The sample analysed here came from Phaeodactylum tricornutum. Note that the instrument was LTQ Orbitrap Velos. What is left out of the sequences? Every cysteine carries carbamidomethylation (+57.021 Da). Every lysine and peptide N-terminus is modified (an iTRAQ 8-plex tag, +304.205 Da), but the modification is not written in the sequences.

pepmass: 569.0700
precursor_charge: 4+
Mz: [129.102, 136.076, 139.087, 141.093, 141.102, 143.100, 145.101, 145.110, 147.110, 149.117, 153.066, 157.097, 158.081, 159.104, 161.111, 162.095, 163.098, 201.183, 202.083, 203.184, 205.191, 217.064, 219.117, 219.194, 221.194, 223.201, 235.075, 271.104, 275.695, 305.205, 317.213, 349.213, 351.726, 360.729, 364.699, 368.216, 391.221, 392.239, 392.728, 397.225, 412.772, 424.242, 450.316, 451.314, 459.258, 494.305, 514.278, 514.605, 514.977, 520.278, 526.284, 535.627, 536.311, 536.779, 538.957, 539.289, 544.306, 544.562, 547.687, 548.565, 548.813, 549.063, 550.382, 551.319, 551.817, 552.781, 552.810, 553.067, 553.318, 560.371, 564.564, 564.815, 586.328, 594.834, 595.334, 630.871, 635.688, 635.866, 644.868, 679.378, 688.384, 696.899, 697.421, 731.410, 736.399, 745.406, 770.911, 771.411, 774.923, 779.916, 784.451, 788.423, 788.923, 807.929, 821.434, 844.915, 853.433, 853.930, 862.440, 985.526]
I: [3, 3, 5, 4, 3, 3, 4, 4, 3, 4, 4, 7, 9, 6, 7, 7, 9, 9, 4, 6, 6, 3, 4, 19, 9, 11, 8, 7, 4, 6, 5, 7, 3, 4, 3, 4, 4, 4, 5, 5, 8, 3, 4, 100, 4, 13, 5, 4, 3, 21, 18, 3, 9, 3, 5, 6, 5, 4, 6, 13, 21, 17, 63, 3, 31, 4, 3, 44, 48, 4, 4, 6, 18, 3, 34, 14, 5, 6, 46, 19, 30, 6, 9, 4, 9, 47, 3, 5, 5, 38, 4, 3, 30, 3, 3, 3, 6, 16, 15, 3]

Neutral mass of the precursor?
The neutral mass is 2272.251 Da, from (m/z − 1.00728) × 4.

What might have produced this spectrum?
SKYDSVSNSM(+15.99)VK
Match confidence: high, 99%

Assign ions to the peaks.
y1 451.31, y2 550.38, y2^2 275.70, y3 697.42, y3^2 349.21, y4 784.45, y4^2 392.73, y6 985.53, b1 392.24, b2^2 412.77, b3^2 494.31, b4^2 551.82, b5^2 595.33, b6^2 644.87, b7^2 688.38, b8^2 745.41, b9^2 788.92, b10^2 862.44, y3-CH4SO^2 317.21, y4-CH4SO^2 360.73, b6-H2O^2 635.87, b7-H2O^2 679.38, b8-H2O^2 736.40, b9-H2O^2 779.92, b10-H2O^2 853.43, b10-NH3^2 853.93, precursor-CH4SO^4 553.07, precursor-H2O^4 564.56, precursor-NH3^4 564.82, internal-SN 202.08, internal-SM(+15.99)-H2O 217.06, internal-SM(+15.99) 235.08, imm. Y 136.08, precursor-CH4SO^4 isotope 553.32

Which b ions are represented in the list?
b1, b2, b3, b4, b5, b6, b7, b8, b9 and b10.

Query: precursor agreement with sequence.
Error in ppm: +0.3 (calculated m/z 569.0698).

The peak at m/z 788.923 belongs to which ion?
The peak at m/z 788.923 is the ion b9^2, which here means the first 9 residues (SKYDSVSNS), charge 2+.